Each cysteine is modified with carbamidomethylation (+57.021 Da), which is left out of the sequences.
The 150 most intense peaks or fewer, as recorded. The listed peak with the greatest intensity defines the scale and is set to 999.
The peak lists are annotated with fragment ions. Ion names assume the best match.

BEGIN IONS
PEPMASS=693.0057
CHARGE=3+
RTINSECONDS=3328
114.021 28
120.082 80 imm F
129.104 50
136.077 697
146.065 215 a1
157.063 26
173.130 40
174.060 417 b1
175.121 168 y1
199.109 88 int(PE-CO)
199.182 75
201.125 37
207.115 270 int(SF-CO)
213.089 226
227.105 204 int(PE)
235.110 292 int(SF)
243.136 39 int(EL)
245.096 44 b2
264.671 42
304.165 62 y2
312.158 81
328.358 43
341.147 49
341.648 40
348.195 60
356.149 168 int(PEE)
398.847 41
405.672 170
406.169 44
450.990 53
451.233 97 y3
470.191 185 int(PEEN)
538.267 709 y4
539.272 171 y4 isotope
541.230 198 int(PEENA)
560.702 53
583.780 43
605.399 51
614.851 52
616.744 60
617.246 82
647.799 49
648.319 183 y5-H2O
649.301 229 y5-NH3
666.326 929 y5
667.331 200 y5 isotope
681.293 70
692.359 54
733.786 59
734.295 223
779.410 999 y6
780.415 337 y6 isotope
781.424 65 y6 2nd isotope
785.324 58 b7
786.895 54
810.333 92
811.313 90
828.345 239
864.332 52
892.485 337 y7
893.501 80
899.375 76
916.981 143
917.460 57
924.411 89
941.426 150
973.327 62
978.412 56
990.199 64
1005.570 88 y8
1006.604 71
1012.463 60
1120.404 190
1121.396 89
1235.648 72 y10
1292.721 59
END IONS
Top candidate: [Acetyl]-MAPEENAGTELLLQSFER [99%]
Chemical formula: C89H141N23O32S
Precursor error: +5.7 ppm
Intensity explained: 61%
Cleavages seen: 12 of 17
From protein: Protein-lysine N-methyltransferase EEF2KMT (EEF2KMT, Q96G04)
Residues whose order the peaks leave open: P3-A7, T9-E10

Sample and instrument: organism=Homo sapiens. The enzyme used for digestion was trypsin. Fragmentation technique: HCD.